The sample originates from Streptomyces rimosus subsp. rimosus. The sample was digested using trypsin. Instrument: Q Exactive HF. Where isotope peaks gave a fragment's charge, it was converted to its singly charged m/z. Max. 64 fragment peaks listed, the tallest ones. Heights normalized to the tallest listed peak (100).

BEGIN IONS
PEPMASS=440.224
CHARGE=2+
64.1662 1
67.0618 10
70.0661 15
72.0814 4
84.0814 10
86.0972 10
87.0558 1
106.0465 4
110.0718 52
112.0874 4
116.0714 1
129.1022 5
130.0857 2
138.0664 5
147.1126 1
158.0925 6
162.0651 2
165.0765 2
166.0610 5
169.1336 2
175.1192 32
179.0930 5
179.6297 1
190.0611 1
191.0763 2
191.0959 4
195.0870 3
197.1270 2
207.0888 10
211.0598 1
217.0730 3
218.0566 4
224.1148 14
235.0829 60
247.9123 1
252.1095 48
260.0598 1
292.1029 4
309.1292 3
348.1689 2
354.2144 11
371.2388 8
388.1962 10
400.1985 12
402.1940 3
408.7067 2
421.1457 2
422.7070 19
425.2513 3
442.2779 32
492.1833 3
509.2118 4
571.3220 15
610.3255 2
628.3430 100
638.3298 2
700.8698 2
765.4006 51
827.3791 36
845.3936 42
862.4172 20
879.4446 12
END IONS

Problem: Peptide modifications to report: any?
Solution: Negative.

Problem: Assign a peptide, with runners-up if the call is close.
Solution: NHGEAPVR
Estimated probability: 99%

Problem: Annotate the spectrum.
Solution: 628.34 y6; 235.08 b2-NH3; 110.07 Imm-H; 765.40 y7; 252.11 b2; 175.12 y1; 442.28 y4; 70.07 Imm-P; 571.32 y5; 224.11 a2; 879.44 precursor; 354.21 y3-NH3; 371.24 y3; 158.09 y1-NH3; 72.08 Imm-V; 112.09 Imm-R-NH3; 509.21 b5; 292.10 b3-NH3; 492.18 b5-NH3; 425.25 y4-NH3; 195.09 int HG; 309.13 b3; 169.13 int PV-CO; 197.13 int PV; 421.15 b4-NH3; 610.33 y6-H2O; 87.06 a1

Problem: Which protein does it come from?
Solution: Succinate dehydrogenase flavoprotein subunit (sdhA2, A0ABY3Z053), residues 122 to 129.

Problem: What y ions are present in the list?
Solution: y1, y3, y4, y5, y6 and y7.